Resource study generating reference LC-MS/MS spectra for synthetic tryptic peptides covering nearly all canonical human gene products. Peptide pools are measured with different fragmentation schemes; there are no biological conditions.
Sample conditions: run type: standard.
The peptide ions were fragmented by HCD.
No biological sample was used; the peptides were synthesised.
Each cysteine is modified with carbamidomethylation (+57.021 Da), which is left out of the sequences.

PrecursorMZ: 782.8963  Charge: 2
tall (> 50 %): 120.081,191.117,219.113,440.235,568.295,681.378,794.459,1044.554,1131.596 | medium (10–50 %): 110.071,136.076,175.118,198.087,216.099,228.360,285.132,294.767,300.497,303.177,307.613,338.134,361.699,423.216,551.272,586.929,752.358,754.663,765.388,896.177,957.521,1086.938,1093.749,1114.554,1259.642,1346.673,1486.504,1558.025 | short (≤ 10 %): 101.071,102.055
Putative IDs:
* AFSQSSYLIQHQR 0.99
Modifications: none
Error: -0.9 ppm
Intensity explained: 79%
Residues whose order the peaks leave open: A1-F2
Explained peaks: 175.118 -> y1; 303.177 -> y2; 440.235 -> y3; 568.295 -> y4; 681.378 -> y5; 794.459 -> y6; 957.521 -> y7; 1044.554 -> y8; 1131.596 -> y9; 1259.642 -> y10; 1346.673 -> y11; 219.113 -> b2; 423.216 -> y3-17; 551.272 -> y4-17; 1114.554 -> y9-17; 191.117 -> a2; 198.087 -> SQ-18 internal; 216.099 -> SQ internal; 338.134 -> SSY internal; 101.071 -> imm Q; 110.071 -> imm H; 120.081 -> imm F; 136.076 -> imm Y